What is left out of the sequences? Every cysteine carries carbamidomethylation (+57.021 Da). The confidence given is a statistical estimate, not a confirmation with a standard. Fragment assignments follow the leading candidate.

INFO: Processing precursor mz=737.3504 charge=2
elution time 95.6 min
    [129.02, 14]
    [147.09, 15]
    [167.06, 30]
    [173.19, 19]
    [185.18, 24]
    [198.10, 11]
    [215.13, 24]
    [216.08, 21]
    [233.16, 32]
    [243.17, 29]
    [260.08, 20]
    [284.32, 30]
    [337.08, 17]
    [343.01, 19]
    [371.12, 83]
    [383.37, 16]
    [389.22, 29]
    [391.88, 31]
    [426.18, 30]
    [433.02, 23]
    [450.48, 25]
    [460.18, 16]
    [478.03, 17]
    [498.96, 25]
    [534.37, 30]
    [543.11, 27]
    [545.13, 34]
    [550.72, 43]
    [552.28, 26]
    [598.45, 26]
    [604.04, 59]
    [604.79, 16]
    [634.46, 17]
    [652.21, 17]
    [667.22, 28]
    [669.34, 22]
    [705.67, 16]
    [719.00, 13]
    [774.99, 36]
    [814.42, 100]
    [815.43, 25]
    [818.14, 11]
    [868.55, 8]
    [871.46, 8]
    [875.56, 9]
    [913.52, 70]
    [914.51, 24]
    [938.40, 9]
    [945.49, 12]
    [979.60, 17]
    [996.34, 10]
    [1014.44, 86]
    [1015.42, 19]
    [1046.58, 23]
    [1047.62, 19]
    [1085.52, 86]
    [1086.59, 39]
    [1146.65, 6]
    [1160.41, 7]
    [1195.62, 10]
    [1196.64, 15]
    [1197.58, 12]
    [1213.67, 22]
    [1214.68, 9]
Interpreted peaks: 147.09 -> y1 | 552.28 -> y4 | 667.22 -> y5 | 814.42 -> y6 | 913.52 -> y7 | 1014.44 -> y8 | 1085.52 -> y9 | 1213.67 -> y10 | 460.18 -> b4 | 129.02 -> y1-H2O | 1195.62 -> y10-H2O | 1196.64 -> y10-NH3 | 243.17 -> b2-H2O | 371.12 -> b3-H2O | 543.11 -> b5-H2O | 233.16 -> a2 | 389.22 -> y3 or b3 | 534.37 -> y9-H2O++ or y4-H2O | 815.43 -> y6 isotope | 914.51 -> y7 isotope | 1015.42 -> y8 isotope | 1086.59 -> y9 isotope | 1197.58 -> y10-NH3 isotope | 1214.68 -> y10 isotope
Top candidate: EMQATVFDYLEK (0.99)
Mods: none
Calculated monoisotopic mass: 1472.6857 Da
Share of listed intensity explained: 51%
Protein's organism: Danio rerio
Observed mass: 1472.686 Da
Stretches of unproven order: E1-M2, Y9-E11

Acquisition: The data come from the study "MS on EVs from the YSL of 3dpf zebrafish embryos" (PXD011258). The sample comes from Danio rerio. The sample: material: extracellular vesicles. Digest: trypsin. Instrument: LTQ Orbitrap; fragmentation: HCD. Fragment m/z values are accurate only to about 0.5.